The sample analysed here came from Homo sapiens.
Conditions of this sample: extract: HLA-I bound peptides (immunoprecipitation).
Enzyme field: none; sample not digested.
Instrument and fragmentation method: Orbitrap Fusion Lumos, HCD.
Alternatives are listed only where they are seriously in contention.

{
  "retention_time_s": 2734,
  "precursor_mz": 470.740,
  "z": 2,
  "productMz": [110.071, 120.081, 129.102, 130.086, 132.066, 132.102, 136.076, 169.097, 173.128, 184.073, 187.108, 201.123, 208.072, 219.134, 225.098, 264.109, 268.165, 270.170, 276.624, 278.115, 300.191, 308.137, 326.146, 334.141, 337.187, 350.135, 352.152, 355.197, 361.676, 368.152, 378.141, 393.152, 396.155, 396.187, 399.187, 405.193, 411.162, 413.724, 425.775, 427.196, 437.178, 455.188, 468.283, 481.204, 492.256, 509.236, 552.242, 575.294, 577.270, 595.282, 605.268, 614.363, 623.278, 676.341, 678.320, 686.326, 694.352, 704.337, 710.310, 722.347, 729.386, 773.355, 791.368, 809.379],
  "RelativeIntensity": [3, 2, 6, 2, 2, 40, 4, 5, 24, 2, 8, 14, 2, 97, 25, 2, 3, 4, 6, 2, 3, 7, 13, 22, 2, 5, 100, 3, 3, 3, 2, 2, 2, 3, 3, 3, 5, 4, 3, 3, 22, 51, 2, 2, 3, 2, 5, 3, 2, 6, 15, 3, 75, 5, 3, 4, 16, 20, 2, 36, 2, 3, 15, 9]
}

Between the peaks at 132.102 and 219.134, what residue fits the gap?
Observed difference: 87.032. Matching residue: serine (S). Residue mass: 87.032.

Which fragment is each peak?
ion	m/z
Imm-H	110.071
y1	132.102
internal PA	169.097
internal VS	187.108
y2-18	201.123
y2	219.134
b2	225.098
internal PAV	268.165
b5^2	276.624
y3-18	300.191
b3-18	308.137
b3	326.146
internal PAVS	355.197
b7^2	361.676
b8-18^2	396.187
internal TEPA	399.187
b8^2	405.193
a4	427.196
b4-18	437.178
b4	455.188
y5-18	468.283
b5	552.242
a6	595.282
b6-18	605.268
b6	623.278
a7	694.352
b7-18	704.337
b7	722.347
b8-18	791.368
b8	809.379

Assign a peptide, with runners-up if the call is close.
#1 SHTEPAVSL 0.99